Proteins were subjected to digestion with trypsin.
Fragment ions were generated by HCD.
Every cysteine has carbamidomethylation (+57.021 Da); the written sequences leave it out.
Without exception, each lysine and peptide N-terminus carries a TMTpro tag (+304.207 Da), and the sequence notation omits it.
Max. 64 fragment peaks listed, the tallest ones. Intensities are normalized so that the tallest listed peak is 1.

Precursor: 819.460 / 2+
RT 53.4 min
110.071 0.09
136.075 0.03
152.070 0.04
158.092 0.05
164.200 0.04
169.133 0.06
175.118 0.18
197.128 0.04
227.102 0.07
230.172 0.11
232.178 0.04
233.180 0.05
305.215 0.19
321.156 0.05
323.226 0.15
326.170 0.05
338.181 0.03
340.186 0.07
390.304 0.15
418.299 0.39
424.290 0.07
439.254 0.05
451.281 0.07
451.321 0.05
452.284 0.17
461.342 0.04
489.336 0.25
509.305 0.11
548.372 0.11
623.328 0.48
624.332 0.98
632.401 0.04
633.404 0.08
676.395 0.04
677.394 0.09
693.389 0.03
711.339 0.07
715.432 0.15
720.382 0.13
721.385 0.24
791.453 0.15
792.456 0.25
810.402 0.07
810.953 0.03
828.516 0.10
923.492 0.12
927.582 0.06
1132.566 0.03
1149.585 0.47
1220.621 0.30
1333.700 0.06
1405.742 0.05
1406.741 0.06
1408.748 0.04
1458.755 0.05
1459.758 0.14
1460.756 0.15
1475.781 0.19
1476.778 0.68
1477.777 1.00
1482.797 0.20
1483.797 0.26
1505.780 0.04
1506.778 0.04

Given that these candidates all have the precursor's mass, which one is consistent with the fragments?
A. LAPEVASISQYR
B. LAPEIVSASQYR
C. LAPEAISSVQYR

B (LAPEIVSASQYR).

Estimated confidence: 99%
Fragment ions:
imm. Y 136.08
y1-NH3 158.09
y1 175.12
intact tag 305.22
y2-NH3 321.16
y2 338.18
PEI internal 340.19
a1 390.30
b1 418.30
PEIV internal 439.25
a2 461.34
b2 489.34
y6 711.34
b4 715.43
y7 810.40
parent-NH3^2 810.95
b5 828.52
y8 923.49
b6 927.58
y10-NH3 1132.57
y10 1149.59
y11 1220.62